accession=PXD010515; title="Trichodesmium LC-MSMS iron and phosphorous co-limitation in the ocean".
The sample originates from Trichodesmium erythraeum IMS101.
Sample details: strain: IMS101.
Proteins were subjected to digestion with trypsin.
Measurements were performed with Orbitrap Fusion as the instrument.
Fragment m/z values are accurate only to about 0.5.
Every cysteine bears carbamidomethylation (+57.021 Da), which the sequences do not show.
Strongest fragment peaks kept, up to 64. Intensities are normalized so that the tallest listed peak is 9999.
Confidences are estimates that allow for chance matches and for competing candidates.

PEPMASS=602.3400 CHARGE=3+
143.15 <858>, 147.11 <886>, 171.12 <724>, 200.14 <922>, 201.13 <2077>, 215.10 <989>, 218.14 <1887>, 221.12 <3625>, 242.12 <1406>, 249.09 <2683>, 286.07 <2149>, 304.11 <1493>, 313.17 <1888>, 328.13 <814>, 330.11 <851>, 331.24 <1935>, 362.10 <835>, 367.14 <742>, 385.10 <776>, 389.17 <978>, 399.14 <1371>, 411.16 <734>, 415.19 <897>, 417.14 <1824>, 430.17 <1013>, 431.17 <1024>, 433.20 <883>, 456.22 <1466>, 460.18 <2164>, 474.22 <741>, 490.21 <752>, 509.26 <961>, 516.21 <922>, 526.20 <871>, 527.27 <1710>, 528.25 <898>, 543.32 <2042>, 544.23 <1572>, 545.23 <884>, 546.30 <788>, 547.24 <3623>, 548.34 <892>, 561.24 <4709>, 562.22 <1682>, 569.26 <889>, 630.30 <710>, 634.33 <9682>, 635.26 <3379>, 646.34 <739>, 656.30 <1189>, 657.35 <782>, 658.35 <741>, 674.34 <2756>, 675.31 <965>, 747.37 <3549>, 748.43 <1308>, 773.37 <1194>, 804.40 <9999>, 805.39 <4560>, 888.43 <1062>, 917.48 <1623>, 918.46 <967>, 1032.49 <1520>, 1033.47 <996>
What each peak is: y8 (804.40), y6 (634.33), b5 (561.24), y8 isotope (805.39), a2 (221.12), y5 (547.24), y7 (747.37), y6 isotope (635.26), b6 (674.34), b2 (249.09), y4 (460.18), b5-H2O (543.32), y3 (331.24), y3-H2O (313.17), y2 (218.14), b5 isotope (562.22), y9 (917.48), y10 (1032.49), y7 isotope (748.43), b7 (773.37), b6-H2O (656.30), b8 (888.43), y10 isotope (1033.47), y9 isotope (918.46), b6 isotope (675.31), y2-H2O (200.14), y5 isotope (548.34), y1 (147.11), b3 (362.10), b4 (490.21), a6 (646.34), b12^2+ (630.30)
Proposed peptide: TFIQALVDLGLSSEIAK 0.99
Modified residues: none | Monoisotopic mass: 1803.9982 Da | Explained intensity: 69% | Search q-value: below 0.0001 | Protein's organism: Trichodesmium erythraeum | Order taken from the database: T1-F2